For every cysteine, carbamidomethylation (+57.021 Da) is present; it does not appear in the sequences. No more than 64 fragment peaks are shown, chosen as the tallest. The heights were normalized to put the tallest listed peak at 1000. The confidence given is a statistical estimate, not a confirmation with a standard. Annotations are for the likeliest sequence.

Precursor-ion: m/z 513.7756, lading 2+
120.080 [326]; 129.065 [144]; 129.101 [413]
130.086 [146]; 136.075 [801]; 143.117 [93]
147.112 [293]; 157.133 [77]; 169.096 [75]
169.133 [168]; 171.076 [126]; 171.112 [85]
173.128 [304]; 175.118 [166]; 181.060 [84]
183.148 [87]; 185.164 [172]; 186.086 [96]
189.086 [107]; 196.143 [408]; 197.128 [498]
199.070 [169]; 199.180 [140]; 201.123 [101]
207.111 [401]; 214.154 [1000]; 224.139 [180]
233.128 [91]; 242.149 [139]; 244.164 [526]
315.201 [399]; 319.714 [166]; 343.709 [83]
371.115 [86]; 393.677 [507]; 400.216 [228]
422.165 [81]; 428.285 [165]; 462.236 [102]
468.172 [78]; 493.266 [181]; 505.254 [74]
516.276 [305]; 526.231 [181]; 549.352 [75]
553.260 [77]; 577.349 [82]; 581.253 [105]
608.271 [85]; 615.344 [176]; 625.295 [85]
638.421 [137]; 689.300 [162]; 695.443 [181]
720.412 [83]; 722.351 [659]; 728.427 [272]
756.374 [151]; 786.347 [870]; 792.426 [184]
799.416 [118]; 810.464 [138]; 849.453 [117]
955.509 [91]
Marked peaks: y1 +K at 147.112, y2 +P at 244.164, y3 +A at 315.201, y4 +L at 428.285, y6 +PL at 638.421, y6²⁺ at 319.714, y7 +G at 695.443, y8 +D at 810.464, y1-H2O at 129.101, y1-NH3 at 130.086, b2-H2O at 199.070, b4-H2O at 371.115, b5-H2O at 468.172, b6-H2O at 581.253, a2 at 189.086
Potential peptides:
#1 ESDGPLLAPK (99%)
Molecular formula: C45H75N11O16 | Monoisotopic mass: 1025.5393 Da | Backbone bonds with an ion: 7 of 9 | Protein: ORC (Origin Recognition Complex) subunit (orc-4, Q9XX16) | Residues: 289-298 | Organism: Caenorhabditis elegans | Precursor neutral mass: 1025.537 Da

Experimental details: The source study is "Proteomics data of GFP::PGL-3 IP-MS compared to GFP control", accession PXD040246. The material is from Caenorhabditis elegans. Sample details: material: embryos; treatment: heat stress (26 °C); extract: GFP-Trap immunoprecipitation. Digestion: trypsin. The fragmentation method was HCD, and the measurements were made on Orbitrap Exploris 480.